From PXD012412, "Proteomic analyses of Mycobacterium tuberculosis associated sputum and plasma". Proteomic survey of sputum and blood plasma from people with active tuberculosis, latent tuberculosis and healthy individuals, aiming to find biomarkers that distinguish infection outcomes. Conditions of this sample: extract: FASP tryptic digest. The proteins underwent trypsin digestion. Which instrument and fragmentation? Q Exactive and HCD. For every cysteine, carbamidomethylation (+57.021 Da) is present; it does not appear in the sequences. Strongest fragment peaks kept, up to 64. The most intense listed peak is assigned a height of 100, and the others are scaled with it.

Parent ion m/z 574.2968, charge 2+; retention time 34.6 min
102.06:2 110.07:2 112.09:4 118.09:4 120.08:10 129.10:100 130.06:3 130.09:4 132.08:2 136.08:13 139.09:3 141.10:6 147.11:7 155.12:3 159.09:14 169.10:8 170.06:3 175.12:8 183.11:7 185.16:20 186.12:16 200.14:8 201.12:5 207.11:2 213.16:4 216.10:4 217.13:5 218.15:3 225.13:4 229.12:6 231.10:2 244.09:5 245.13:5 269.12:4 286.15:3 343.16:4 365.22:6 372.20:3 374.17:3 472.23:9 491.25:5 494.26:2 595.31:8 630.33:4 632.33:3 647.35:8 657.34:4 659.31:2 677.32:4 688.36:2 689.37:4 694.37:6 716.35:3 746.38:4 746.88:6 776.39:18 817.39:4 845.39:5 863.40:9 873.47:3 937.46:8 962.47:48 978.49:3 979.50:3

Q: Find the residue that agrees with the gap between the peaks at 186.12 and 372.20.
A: Difference 186.08, in line with tryptophan (W) (residue mass 186.08).

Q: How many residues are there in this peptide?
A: 9 amino acid residues.

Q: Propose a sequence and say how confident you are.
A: GKWERPFEV
Probability correct: 0.99
Alternatives: none

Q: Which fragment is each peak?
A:
118.09: y_1
491.25: y_4
647.35: y_5
776.39: y_6
962.47: y_7
186.12: b_2
372.20: b_3
657.34: b_5
229.12: y_2-H2O
630.33: y_5-NH3
169.10: b_2-NH3
374.17: internal-PFE
472.23: internal-WER
102.06: immonium E
112.09: immonium R-NH3
120.08: immonium F
159.09: immonium W

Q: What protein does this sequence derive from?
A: Alpha-1-antitrypsin (SERPINA1, P01009, Homo sapiens), residues 216 to 224.

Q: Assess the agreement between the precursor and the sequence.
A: The m/z should be 574.2984 in theory, so the error is -2.7 ppm.

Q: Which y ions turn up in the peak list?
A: y1, y4, y5, y6 and y7.